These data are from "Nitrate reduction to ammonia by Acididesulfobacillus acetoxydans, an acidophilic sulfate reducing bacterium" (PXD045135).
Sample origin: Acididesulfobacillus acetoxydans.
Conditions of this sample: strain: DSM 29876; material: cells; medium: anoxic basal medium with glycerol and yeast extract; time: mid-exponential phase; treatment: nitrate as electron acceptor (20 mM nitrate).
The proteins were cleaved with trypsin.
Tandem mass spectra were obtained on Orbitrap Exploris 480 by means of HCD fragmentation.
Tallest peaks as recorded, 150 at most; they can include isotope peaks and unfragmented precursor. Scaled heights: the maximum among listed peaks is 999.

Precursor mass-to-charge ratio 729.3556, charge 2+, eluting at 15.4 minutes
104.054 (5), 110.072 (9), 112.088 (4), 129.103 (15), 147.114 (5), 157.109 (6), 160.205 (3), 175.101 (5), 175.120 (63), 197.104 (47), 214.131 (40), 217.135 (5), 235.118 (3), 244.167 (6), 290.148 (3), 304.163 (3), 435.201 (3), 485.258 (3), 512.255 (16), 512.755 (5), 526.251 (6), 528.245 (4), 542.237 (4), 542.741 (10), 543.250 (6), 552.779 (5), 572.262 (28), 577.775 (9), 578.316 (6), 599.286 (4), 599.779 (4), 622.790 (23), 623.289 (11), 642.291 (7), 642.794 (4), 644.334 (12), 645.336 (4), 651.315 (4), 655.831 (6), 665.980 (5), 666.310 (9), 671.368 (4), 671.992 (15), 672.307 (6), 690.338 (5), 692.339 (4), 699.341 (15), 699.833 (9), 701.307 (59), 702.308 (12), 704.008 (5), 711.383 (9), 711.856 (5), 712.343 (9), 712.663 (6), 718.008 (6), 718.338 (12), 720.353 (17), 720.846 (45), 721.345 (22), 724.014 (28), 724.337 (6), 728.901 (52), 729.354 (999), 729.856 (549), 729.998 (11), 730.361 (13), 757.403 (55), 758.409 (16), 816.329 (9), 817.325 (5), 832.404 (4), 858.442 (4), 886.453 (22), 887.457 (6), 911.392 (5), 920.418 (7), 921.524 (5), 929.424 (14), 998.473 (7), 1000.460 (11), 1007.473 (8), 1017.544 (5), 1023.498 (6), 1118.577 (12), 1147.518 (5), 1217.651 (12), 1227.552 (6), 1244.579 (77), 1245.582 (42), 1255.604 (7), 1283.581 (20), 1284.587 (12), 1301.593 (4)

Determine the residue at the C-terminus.
Arginine (R).

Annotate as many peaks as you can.
175.120 y1; 304.163 y2; 435.201 y3; 572.262 y4; 701.307 y5; 816.329 y6; 929.424 y7; 1000.460 y8; 1147.518 y9; 1244.579 y10; 622.790 y10^2+; 214.131 b2; 757.403 b7; 886.453 b8; 1023.498 b9; 512.255 b9^2+; 577.775 b10^2+; 1283.581 b11; 642.291 b11^2+; 157.109 y1-H2O; 911.392 y7-H2O; 1227.552 y10-NH3; 692.339 y11-NH3^2+; 197.104 b2-NH3; 720.353 precursor-H2O^2+; 720.846 precursor-NH3^2+; 729.354 precursor^2+; 104.054 M immonium; 110.072 H immonium; 112.088 R-NH3 immonium; 512.755 b9^2+ 13C; 623.289 y10^2+ 13C; 642.794 b11^2+ 13C; 702.308 y5 13C; 721.345 precursor-NH3^2+ 13C; 729.856 precursor^2+ 13C; 730.361 precursor^2+ 13C2; 758.409 b7 13C; 817.325 y6 13C; 887.457 b8 13C; 1245.582 y10 13C; 1284.587 b11 13C

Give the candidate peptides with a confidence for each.
  GRPFALDEHMER (prob. 0.99)

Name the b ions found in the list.
b2, b7, b8, b9, b10 and b11.

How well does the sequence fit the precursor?
Error in ppm: +5.8 (calculated m/z 729.3513).

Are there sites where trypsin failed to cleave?
No missed cleavages.